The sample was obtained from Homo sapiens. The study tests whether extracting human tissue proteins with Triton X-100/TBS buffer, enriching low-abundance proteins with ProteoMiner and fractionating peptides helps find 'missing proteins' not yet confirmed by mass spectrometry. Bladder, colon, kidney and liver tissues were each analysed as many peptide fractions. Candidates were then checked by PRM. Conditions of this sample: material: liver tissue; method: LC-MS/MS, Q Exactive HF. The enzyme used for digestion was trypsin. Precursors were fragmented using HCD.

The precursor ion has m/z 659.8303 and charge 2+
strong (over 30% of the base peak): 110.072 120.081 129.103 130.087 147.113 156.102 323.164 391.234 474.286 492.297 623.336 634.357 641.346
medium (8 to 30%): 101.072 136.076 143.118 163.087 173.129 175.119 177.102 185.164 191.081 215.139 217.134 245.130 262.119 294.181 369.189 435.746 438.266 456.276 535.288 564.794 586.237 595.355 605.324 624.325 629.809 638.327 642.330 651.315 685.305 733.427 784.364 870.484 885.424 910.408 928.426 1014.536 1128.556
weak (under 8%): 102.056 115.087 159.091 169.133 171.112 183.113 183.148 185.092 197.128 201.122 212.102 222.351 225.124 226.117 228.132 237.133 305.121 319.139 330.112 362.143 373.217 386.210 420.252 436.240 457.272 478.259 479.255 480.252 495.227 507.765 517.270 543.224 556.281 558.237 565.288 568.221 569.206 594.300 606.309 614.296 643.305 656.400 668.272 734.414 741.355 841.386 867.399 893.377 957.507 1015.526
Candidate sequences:
* (+43.01)-FNGSHVVGSPFK, confident, 99%
Mods: carbamylation on the N-terminus
Elemental formula: C60H87N17O17
Monoisotopic mass: 1317.6466 Da
Bonds covered: 11 of 11
Source protein: Filamin-B (FLNB, O75369)
Precursor neutral mass: 1317.646 Da
Order not fixed by the main ion series: none
Annotation: 147.113 y1 | 294.181 y2 | 391.234 y3 | 478.259 y4 | 535.288 y5 | 634.357 y6 | 733.427 y7 | 870.484 y8 | 435.746 y8 2+ | 957.507 y9 | 479.255 y9 2+ | 1014.536 y10 | 507.765 y10 2+ | 564.794 y11 2+ | 191.081 b1 | 305.121 b2 | 362.143 b3 | 586.237 b5 | 685.305 b6 | 784.364 b7 | 841.386 b8 | 928.426 b9 | 129.103 y1-H2O | 130.087 y1-NH3 | 517.270 y5-H2O | 556.281 y11-NH3 2+ | 568.221 b5-H2O | 569.206 b5-NH3 | 668.272 b6-NH3 | 910.408 b9-H2O | 163.087 a1 | 651.315 precursor-NH3 2+ | 110.072 imm(H) | 120.081 imm(F)